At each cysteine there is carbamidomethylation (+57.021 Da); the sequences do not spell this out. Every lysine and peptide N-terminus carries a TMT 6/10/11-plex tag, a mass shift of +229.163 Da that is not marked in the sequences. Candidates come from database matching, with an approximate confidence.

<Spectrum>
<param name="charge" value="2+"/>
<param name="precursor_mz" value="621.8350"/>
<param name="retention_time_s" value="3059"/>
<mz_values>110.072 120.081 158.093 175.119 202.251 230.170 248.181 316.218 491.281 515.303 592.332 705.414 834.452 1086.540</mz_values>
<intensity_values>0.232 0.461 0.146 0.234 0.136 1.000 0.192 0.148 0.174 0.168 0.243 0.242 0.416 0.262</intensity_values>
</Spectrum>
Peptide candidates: {"NFTLEFSR": 0.99}
PTMs: only the fixed ones
Calculated monoisotopic mass: 1241.6607 Da
Intensity explained: 76%
Backbone bonds with an ion: 5 of 7
Order not shown by the fragments: N1-F2, F6-S7
Assigned peaks:
120.081 immonium F
158.093 y1-NH3
175.119 y1
230.170 whole tag
316.218 a1
491.281 b2
592.332 b3
705.414 b4
834.452 b5

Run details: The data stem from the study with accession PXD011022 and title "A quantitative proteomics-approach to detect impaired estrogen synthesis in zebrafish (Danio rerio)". Organism of origin: Danio rerio. Experimental condition: material: liver; time: 21 days exposure. The digest was prepared with trypsin. Source instrument: Q Exactive.